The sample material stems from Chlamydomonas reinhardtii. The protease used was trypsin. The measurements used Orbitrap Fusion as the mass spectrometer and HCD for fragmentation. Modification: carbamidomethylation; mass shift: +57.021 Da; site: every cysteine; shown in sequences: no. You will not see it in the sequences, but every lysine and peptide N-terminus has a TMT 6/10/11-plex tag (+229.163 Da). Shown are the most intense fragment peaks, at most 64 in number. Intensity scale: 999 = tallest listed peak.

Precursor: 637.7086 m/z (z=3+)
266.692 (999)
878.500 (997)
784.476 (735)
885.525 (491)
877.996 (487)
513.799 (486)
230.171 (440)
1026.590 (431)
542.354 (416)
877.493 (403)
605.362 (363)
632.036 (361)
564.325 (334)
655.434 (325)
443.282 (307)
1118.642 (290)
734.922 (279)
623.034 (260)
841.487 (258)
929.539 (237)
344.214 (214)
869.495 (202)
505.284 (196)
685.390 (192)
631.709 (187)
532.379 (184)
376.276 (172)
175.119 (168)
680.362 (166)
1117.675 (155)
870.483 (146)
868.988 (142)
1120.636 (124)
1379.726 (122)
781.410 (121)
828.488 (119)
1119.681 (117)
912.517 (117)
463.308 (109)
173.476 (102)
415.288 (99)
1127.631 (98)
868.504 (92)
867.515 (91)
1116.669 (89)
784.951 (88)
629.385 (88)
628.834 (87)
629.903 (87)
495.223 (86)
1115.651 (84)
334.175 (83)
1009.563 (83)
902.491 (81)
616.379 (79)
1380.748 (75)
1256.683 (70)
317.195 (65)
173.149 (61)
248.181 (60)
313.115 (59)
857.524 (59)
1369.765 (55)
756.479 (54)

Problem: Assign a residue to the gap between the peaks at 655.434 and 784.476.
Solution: The separation is 129.042, consistent with glutamate (E) at residue mass 129.043.

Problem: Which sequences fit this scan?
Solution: NVVLETPPNADKR (firm)

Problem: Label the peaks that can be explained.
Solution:
y2++	266.692
b5+	784.476
b6+	885.525
y7++	513.799
cleaved tag	230.171
y7+	1026.590
b3+	542.354
p-NH3+++	632.036
y8++	564.325
b4+	655.434
b2+	443.282
y11++	734.922
y6+	929.539
b1+	344.214
y7-NH3++	505.284
y10++	685.390
p-H2O+++	631.709
y2+	532.379
y1+	175.119
b11+	1379.726
y6-NH3+	912.517
a2+	415.288
y8+	1127.631
b6-NH3+	868.504
b6-H2O+	867.515
y3-H2O+	629.385
int(PPNAD)	495.223
y7-NH3+	1009.563
y9+	1256.683
a6+	857.524
y10+	1369.765
a5+	756.479